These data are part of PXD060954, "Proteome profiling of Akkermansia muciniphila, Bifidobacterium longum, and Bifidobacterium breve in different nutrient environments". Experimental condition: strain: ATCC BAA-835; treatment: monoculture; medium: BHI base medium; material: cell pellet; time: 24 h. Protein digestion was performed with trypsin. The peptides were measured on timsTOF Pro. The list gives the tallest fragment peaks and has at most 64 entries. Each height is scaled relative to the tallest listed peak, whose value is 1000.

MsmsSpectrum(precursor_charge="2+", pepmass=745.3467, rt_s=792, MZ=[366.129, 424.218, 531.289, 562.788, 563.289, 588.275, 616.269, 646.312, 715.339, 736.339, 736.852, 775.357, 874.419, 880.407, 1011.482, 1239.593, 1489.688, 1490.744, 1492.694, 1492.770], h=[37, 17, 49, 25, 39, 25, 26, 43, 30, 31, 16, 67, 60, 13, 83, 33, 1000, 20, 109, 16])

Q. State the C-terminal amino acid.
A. R = arginine.

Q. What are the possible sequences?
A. SYDIHVEN[Deamidated]GALDR (99%)

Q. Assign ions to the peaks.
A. 1489.688 is parent | 1011.482 is y9 | 775.357 is y7 | 874.419 is y8 | 531.289 is y5 | 646.312 is y6 | 366.129 is b3 | 1239.593 is y11 | 736.339 is parent-H2O++ | 715.339 is b6 | 616.269 is b5 | 562.788 is y10++ | 588.275 is a5

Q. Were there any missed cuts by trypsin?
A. No missed sites.

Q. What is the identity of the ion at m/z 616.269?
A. At m/z 616.269 the ion is b5, which denotes the first 5 residues (SYDIH), charge 1+.

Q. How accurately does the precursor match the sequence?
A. The theoretical value, m/z 745.3495, yields a relative error of -3.8 ppm.